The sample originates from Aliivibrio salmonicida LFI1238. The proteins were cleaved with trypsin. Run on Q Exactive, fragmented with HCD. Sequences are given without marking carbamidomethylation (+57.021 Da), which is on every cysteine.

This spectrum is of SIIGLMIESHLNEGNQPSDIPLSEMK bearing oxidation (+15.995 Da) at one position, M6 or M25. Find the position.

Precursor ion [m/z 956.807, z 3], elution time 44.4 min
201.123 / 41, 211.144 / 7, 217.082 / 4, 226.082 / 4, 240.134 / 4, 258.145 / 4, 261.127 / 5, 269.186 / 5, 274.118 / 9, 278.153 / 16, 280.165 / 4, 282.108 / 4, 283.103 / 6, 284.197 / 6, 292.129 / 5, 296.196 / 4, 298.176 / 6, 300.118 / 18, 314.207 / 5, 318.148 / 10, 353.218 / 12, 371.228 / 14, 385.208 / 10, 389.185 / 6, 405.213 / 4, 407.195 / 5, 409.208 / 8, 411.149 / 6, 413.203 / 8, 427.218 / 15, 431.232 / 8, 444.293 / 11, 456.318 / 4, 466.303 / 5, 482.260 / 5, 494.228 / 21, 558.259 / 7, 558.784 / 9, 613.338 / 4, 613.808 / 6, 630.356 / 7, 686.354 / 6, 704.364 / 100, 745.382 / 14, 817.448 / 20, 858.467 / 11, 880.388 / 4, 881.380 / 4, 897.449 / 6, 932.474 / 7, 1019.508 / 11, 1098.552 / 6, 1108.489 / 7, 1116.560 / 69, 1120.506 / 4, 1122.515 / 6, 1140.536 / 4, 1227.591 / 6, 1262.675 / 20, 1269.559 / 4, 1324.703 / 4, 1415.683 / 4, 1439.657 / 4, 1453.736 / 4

With the modification at M6, the peptide reads SIIGLM(+15.99)IESHLNEGNQPSDIPLSEMK. ion(s): y4 at 494.228, y6 at 704.364 and y10 at 1116.560 | fits: M6 | does not fit: M25.

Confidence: almost certain
Identified fragments: b2 201.12, IP internal 211.14, ES internal 217.08, y2-NH3 261.13, y2 278.15, PLS-H2O internal 280.17, PSD-H2O internal 282.11, IIG internal 284.20, b3-H2O 296.20, PLS internal 298.18, PSD internal 300.12, b3 314.21, GLM(+15.99) internal 318.15, b4-H2O 353.22, b4 371.23, y3-H2O 389.19, y3 407.20, PSDI internal 413.20, PLSE internal 427.22, IGLM(+15.99) internal 431.23, b5-H2O 466.30, y4 494.23, PLSEM internal 558.26, y10^2 558.78, b6-H2O 613.34, y11-H2O^2 613.81, y6-H2O 686.35, y6 704.36, y7 817.45, y8 932.47, y9 1019.51, y10-H2O 1098.55, y10 1116.56, y11-NH3 1227.59, b12 1324.70, y13 1415.68, b13 1453.74